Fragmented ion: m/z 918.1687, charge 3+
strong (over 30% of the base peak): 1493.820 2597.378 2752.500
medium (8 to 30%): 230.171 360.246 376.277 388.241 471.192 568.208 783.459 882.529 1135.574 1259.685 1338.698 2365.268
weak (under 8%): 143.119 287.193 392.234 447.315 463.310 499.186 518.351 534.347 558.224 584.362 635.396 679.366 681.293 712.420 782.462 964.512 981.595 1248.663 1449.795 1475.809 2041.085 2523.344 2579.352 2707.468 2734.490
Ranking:
* (+229.16)-GTPVQAVVYDPTRDELFTASK(+229.16) 99%
Elemental formula: C118[13C]8H200N28[15N]2O38
Share of listed intensity explained: 70%
Species: Cupriavidus necator
Stretches of unproven order: P3-V4, Y9-D10, P11-L16
Fragment annotation:
  376.277 y1
  463.310 y2
  534.347 y3
  635.396 y4
  782.462 y5
  1493.820 y11
  2041.085 y16
  2365.268 y19
  287.193 b1
  388.241 b2
  584.362 b4
  712.420 b5
  783.459 b6
  882.529 b7
  981.595 b8
  1259.685 b10
  1475.809 y11-H2O
  360.246 a2
  2752.500 parent
  230.171 whole tag

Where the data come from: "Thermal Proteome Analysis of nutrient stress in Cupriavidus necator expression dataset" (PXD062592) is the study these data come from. The sample is from Cupriavidus necator H16. Recorded for this sample: strain: H16; material: cells. For digestion, trypsin was used. The instrument in this experiment was Q Exactive. Fragment peaks have been charge-reduced to 1+ wherever their charge could be determined.